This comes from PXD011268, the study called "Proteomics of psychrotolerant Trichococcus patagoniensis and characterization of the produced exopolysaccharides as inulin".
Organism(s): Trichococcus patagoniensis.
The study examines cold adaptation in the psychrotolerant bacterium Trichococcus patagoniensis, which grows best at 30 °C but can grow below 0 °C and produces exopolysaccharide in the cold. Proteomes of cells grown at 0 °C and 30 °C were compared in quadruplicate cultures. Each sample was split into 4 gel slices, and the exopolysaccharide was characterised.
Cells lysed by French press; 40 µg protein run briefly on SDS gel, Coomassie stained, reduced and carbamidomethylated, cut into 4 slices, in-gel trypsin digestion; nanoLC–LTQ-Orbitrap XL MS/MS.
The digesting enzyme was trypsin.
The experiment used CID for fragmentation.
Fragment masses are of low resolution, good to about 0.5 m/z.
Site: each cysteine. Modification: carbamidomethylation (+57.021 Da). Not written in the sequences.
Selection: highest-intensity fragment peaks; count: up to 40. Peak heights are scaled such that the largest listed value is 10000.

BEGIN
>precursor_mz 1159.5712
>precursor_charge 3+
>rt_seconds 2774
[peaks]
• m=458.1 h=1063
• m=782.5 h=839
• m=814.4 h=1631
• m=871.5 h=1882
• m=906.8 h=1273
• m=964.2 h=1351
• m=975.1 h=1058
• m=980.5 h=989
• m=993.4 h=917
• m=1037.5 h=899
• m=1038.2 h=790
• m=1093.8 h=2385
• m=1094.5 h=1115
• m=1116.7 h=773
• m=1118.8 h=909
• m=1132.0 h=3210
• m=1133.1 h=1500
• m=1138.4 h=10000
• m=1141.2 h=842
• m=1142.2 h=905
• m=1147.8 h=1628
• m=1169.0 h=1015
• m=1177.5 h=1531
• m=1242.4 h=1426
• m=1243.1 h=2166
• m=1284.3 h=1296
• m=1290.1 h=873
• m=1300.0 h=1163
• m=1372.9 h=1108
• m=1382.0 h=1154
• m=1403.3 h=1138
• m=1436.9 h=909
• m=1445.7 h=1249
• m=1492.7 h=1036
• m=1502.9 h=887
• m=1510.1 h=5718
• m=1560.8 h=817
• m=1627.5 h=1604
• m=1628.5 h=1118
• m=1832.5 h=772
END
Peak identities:
mz,ion
458.1,y(4)
1627.5,y(15)
814.4,y(15)^2+
871.5,y(16)^2+ +N
906.8,y(17)^2+ +A
980.5,y(18)^2+ +F
1037.5,y(19)^2+ +N
1093.8,y(20)^2+ +L
1300.0,y(24)^2+
1382.0,y(25)^2+ +Y
1502.9,y(27)^2+ +DK
1560.8,y(28)^2+ +D
1116.7,y(30)^3+ +IN
993.4,b(8)
1177.5,b(10) +AI
1403.3,b(12) +IL
1510.1,b(27)^2+
1832.5,b(16)-17
964.2,y(26)^3+ or b(26)^3+
975.1,y(9) or b(8)-18
1242.4,y(23)^2+ or b(22)-18^2+
1372.9,y(25)-17^2+ or y(25)-18^2+
1445.7,y(26)^2+ or b(26)^2+
1628.5,y(15) isotope
Peptide call: EINDDKYDAIILNFANPDM[Oxidation]VGHSGMLEPTIK, probability 0.55 or EINDDKYDAIILNFANPDMVGHSGM[Oxidation]LEPTIK, probability 0.40
The site of the modification is ambiguous.
Protein match: 2,3-bisphosphoglycerate-independent phosphoglycerate mutase (gpmI, A0A2T5IN72) | Organism: Trichococcus patagoniensis | Neutral mass: 3475.692 Da